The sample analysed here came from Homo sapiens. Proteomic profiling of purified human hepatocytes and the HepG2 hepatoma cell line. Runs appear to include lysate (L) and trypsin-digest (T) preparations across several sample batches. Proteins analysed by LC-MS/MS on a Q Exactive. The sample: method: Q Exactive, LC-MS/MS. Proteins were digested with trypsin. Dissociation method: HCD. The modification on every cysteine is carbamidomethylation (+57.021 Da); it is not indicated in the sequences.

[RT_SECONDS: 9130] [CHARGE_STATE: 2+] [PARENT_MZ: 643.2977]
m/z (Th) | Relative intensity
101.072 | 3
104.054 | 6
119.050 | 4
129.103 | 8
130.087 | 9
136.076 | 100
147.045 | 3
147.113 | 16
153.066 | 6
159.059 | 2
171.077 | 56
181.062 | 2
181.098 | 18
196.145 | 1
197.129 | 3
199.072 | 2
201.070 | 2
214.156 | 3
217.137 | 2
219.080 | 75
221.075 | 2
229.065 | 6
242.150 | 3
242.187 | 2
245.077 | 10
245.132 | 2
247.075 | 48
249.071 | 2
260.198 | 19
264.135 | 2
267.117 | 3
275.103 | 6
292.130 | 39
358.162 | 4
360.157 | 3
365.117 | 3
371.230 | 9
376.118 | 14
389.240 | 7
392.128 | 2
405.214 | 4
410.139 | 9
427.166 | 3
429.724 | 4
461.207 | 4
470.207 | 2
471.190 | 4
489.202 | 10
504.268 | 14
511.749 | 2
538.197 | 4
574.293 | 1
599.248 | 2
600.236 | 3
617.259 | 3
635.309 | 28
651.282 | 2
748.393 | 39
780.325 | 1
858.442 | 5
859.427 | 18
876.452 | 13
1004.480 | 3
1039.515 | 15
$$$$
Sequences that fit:
* DMYQIMDEIK | 0.99
Elemental formula: C55H88N12O19S2
Calculated mass: 1284.5730 Da
Precursor mass error: +6.1 ppm
Bonds covered: 8 of 9
Species: Homo sapiens
Order not shown by the fragments: D1-M2
What each peak is: 101.072 is imm(Q), 104.054 is imm(M), 129.103 is y1-H2O, 130.087 is y1-NH3, 136.076 is imm(Y), 147.113 is y1, 214.156 is int QI-CO, 217.137 is int IM-CO, 219.080 is a2, 229.065 is b2-H2O, 242.150 is int QI, 242.187 is y2-H2O, 245.077 is int DE, 245.132 is int IM, 247.075 is b2, 260.198 is y2, 264.135 is int YQ-CO, 292.130 is int YQ, 358.162 is int DEI, 360.157 is int IMD, 371.230 is y3-H2O, 376.118 is int MDE, 389.240 is y3, 392.128 is b3-H2O, 405.214 is int YQI, 410.139 is b3, 429.724 is y7-H2O++, 489.202 is int IMDE, 504.268 is y4, 511.749 is y8-NH3++, 538.197 is b4, 635.309 is y5, 651.282 is b5, 748.393 is y6, 858.442 is y7-H2O, 859.427 is y7-NH3, 876.452 is y7, 1039.515 is y8